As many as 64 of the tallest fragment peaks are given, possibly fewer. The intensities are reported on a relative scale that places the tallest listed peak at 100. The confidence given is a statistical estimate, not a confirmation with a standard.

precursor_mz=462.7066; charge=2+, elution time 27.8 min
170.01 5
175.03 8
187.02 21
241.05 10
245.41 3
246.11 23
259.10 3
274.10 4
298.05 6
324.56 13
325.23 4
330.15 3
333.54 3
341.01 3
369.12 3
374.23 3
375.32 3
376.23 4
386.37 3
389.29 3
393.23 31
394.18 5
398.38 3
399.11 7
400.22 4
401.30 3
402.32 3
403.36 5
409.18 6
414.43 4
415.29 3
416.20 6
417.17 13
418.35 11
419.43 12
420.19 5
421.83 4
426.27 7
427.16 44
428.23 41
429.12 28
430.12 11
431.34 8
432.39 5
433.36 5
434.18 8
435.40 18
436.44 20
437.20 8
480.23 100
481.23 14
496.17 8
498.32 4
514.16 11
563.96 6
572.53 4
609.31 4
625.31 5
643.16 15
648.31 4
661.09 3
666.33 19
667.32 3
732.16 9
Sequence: EEGESFAR [99%]
Precursor error: +0.2 ppm
Explained intensity: 45%
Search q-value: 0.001
Protein: Ras-related protein rab-2a (TCDM_14336, V5BBM5)
Protein positions: 133-140
Taxon: Trypanosoma cruzi
Residues whose order the peaks leave open: none
Peak assignments:
* 175.03 = y1
* 241.05 = b2-H2O
* 246.11 = y2
* 259.10 = b2
* 298.05 = b3-H2O
* 376.23 = y3-NH3
* 393.23 = y3
* 394.18 = y3 13C
* 417.17 = a4
* 427.16 = b4-H2O
* 480.23 = y4
* 481.23 = y4 13C
* 514.16 = b5-H2O
* 609.31 = y5
* 648.31 = y6-H2O
* 666.33 = y6
* 667.32 = y6 13C

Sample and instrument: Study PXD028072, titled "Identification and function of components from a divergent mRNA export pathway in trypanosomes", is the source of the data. Sample origin: Trypanosoma cruzi Dm28c. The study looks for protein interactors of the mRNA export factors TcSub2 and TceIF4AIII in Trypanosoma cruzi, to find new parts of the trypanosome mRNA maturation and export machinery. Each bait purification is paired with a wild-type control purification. Sample conditions: strain: Dm28c; genotype: wild type. Proteins were cut into peptides with trypsin. MS/MS acquired on LTQ Orbitrap XL ETD. Fragment tolerance: 0.5 m/z.